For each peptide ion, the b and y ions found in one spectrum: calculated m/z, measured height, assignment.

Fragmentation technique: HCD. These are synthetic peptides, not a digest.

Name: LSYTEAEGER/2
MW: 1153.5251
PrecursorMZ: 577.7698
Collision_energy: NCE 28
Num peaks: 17
175.119 8 y1
201.123 49 b2
304.162 2 y2
361.183 27 y3
364.187 5 b3
396.180 6 y7^2
465.234 9 b4
477.712 36 y8^2
490.226 25 y4
521.228 3 y9^2
561.263 67 y5
594.277 3 b5
665.314 1 b6
690.305 74 y6
791.353 100 y7
954.416 73 y8
1041.448 51 y9

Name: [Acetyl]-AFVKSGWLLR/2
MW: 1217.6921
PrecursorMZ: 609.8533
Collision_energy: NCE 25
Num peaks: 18
175.119 14 y1
261.123 77 b2
288.203 5 y2
360.192 45 b3
401.287 6 y3
430.261 32 y7^2
479.795 30 y8^2
488.287 3 b4
553.329 37 y9^2
575.319 11 b5
587.366 7 y4
632.340 2 b6
644.388 31 y5
731.420 100 y6
859.515 65 y7
931.504 2 b8
958.583 11 y8
1044.588 2 b9

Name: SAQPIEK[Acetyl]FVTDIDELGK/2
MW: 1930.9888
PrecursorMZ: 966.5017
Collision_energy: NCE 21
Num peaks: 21
159.076 2 b2
204.134 8 y2
287.135 9 b3
317.218 2 y3
384.188 2 b4
446.261 1 y4
497.272 6 b5
561.288 5 y5
626.314 5 b6
789.399 6 y7
796.420 10 b7
823.438 100 y14^2
887.467 20 y15^2
890.447 11 y8
943.488 5 b8
989.515 10 y9
1042.557 6 b9
1136.583 16 y10
1306.689 10 y11
1435.731 8 y12
1645.868 22 y14

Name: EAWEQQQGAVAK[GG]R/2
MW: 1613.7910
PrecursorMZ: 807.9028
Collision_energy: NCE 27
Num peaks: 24
175.119 26 y1
201.087 4 b2
387.166 18 b3
417.257 24 y2
488.294 62 y3
516.209 19 b4
550.302 10 y9^2
587.362 37 y4
614.823 15 y10^2
644.267 13 b5
658.399 18 y5
707.863 49 y11^2
715.421 100 y6
743.381 9 y12^2
772.326 12 b6
843.480 74 y7
900.385 10 b7
971.538 78 y8
1028.443 6 b9
1099.597 75 y9
1127.512 10 b10
1228.639 44 y10
1414.719 4 y11
1440.687 5 b12

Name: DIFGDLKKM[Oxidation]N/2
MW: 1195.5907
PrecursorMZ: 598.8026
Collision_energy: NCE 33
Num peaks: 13
229.118 66 b2
325.189 11 y5^2
376.187 6 b3
382.702 8 y6^2
408.191 50 y3
411.213 26 y7^2
433.208 16 b4
484.747 100 y8^2
536.286 25 y4
649.370 39 y5
764.397 20 y6
821.419 90 y7
968.487 81 y8

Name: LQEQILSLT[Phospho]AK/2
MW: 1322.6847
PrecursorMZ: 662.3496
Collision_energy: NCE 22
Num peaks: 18
147.113 6 y1
218.150 7 y2
242.150 92 b2
371.193 24 b3
399.164 20 y3
499.251 19 b4
512.248 9 y4
541.778 7 y9^2
599.280 53 y5
605.808 24 y10^2
612.335 34 b5
712.364 55 y6
725.419 21 b6
812.451 5 b7
825.448 26 y7
925.535 7 b8
953.507 17 y8
1082.549 100 y9

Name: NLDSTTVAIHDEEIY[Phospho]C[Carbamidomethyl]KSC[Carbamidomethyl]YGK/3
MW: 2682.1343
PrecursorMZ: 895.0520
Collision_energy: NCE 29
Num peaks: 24
147.113 8 y1
204.134 8 y2
228.134 91 b2
343.161 37 b3
367.198 14 y3
430.193 5 b4
527.228 12 y4
573.211 6 y8^2
614.260 29 y5
629.753 10 y9^2
742.355 11 y6
816.310 8 y12^2
884.839 67 y13^2
902.386 19 y7
941.381 32 y14^2
976.900 65 y15^2
1026.434 34 y16^2
1076.958 51 y17^2
1127.481 37 y18^2
1145.416 21 y8
1170.997 52 y19^2
1228.511 100 y20^2
1258.500 13 y9
1631.612 8 y12

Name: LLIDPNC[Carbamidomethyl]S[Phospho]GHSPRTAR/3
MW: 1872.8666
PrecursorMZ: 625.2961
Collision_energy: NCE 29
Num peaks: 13
175.119 3 y1
227.175 54 b2
340.259 3 b3
344.198 2 y6^2
347.204 1 y3
455.286 9 b4
600.358 5 y5
604.753 2 y10^2
687.390 2 y6
710.301 100 y12^2
767.814 28 y13^2
824.357 35 y14^2
880.899 3 y15^2

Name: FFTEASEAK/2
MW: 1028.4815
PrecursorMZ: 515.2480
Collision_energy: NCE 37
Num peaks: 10
147.113 20 y1
218.150 61 y2
295.144 23 b2
347.193 15 y3
396.192 2 b3
434.225 37 y4
505.262 58 y5
634.304 33 y6
735.352 100 y7
882.420 17 y8